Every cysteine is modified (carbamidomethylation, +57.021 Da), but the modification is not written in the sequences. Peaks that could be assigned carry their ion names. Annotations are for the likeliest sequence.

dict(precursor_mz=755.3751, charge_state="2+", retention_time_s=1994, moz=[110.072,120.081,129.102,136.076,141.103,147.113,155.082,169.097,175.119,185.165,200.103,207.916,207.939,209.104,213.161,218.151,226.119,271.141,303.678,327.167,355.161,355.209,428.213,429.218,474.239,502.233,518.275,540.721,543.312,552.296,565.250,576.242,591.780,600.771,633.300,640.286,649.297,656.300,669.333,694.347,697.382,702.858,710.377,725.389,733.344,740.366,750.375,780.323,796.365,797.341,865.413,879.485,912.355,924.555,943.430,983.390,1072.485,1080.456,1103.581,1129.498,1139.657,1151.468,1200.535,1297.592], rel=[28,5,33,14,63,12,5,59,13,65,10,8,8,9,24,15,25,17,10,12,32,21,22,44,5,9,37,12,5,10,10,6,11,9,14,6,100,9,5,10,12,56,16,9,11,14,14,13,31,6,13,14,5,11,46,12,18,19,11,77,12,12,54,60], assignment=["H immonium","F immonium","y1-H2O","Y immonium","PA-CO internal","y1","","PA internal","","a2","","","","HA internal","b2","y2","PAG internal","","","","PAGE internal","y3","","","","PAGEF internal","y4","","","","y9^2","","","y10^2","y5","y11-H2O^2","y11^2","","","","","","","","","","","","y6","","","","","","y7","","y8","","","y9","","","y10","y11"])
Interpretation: IVPAGEFYDYHAK, 0.99
Precursor mass error: +3.8 ppm | Backbone bonds with an ion: 11 of 12 | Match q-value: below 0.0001 | Stretches of unproven order: I1-V2

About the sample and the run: Biological source: Burkholderia sp. H5.7(2011). Sample conditions: strain: SRS-46; genome: SAMN08567954; material: cells; treatment: untreated (no uranium); dose: 0 µM uranium; time: 1 day; medium: 4 M medium with 0.04% yeast extract. enzyme=trypsin. MS/MS acquired on Q Exactive.